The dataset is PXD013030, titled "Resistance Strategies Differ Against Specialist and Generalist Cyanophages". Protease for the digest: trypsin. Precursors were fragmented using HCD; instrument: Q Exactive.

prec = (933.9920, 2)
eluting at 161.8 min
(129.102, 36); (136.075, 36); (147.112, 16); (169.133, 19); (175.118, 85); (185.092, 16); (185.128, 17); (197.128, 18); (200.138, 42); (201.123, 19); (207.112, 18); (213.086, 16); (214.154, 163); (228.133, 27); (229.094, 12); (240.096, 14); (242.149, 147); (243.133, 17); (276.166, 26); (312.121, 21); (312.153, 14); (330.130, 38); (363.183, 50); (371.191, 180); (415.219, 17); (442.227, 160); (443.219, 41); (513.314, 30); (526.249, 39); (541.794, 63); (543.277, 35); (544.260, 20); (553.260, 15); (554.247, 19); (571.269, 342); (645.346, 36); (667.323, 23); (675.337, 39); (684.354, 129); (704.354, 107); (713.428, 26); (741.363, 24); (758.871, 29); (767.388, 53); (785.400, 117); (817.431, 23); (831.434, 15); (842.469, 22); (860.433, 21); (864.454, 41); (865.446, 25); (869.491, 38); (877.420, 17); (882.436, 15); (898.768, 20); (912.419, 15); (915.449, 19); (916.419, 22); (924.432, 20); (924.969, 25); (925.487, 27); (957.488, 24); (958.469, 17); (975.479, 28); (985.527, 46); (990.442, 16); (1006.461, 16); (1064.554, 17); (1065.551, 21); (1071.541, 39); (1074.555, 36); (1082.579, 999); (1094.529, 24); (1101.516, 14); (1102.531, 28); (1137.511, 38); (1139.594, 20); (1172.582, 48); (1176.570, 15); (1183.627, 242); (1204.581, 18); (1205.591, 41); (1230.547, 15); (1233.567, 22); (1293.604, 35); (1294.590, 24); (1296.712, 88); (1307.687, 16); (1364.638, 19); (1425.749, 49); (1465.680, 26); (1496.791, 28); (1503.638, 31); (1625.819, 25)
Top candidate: [Carbamidomethyl]-AIEAELTPPALPTTETR
Est. probability: 70%
Also possible: -
Matched peaks:
y1 +R: 175.118
y2 +T: 276.166
y6: 704.354
y7 +L: 817.431
y9 +PA: 985.527
y10 +P: 1082.579
y10^2: 541.794
y11 +T: 1183.627
y12 +L: 1296.712
y13 +E: 1425.749
y14 +A: 1496.791
y15 +E: 1625.819
b2 +[Carbamidomethyl]-AI: 242.149
b3 +E: 371.191
b4 +A: 442.227
b5 +E: 571.269
b6 +L: 684.354
b7 +T: 785.400
y10-17: 1065.551
b5-18: 553.260
b7-18: 767.388
a2: 214.154
a5: 543.277
int. AL: 185.128
int. IE: 243.133
int. EAE: 330.130
int. AELT: 415.219